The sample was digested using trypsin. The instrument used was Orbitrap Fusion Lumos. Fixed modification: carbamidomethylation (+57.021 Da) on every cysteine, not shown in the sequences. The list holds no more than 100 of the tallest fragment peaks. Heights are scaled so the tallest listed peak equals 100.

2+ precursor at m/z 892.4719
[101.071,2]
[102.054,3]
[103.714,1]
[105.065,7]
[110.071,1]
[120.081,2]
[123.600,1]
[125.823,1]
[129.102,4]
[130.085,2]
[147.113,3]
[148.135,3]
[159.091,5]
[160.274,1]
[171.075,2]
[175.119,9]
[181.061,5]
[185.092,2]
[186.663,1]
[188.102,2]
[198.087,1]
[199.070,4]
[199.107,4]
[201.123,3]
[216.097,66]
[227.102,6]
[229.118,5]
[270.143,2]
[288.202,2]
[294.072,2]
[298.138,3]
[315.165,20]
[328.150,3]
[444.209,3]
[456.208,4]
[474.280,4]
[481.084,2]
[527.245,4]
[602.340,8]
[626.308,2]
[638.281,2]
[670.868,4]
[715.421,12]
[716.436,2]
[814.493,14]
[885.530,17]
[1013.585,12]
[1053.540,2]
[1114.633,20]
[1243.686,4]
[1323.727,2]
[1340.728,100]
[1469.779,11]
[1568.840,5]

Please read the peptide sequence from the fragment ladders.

With m/z 892.4719 and charge 2+, the precursor has a neutral mass of 1782.929 Da.

y fragments, read from the C-terminus, starting with one water and one proton (19.018):
y1 175.119: +156.101 = R
y2 288.202: +113.083 = L/I
y3 474.280: +186.078 = W
y4 602.340: +128.060 = Q
y5 715.421: +113.081 = L/I
y6 814.493: +99.072 = V
y7 885.530: +71.037 = A
y8 1013.585: +128.055 = Q
y9 1114.633: +101.048 = T
y10 1243.686: +129.053 = E
y11 1340.728: +97.042 = P
y12 1469.779: +129.051 = E
y13 1568.840: +99.061 = V
How far from the last y ion to MH+? 215.10 = a gap that fits N + T, or Q + S (order open)

b series (read from the N-terminus; start 1.007, a proton):
b2 216.097: +215.090 = a gap that fits N + T, or Q + S (order open)
b3 315.165: +99.068 = V
b4 444.209: +129.044 = E

What the steps support is {215.090}VEPETQAVLQWLR; they leave the rest open. L is written for L/I.

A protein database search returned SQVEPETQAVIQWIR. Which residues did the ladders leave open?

The gap of 215.090 is SQ, calculated 215.091.
Calculated mass 1782.926 Da; observed 1782.929 Da.

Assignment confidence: 0.99
Fragment annotation: 101.07 [imm(Q)], 102.05 [imm(E)], 159.09 [imm(W)], 175.12 [y1], 188.10 [a2], 198.09 [b2-18], 199.07 [b2-17], 199.11 [EP-28 internal], 201.12 [VE-28 internal], 216.10 [b2], 227.10 [EP internal], 229.12 [VE internal], 288.20 [y2], 298.14 [b3-17], 315.17 [b3], 328.15 [PET internal], 444.21 [b4], 456.21 [PETQ internal], 474.28 [y3], 527.25 [PETQA internal], 602.34 [y4], 626.31 [PETQAV internal], 670.87 [y11^2], 715.42 [y5], 814.49 [y6], 885.53 [y7], 1013.59 [y8], 1114.63 [y9], 1243.69 [y10], 1340.73 [y11], 1469.78 [y12], 1568.84 [y13]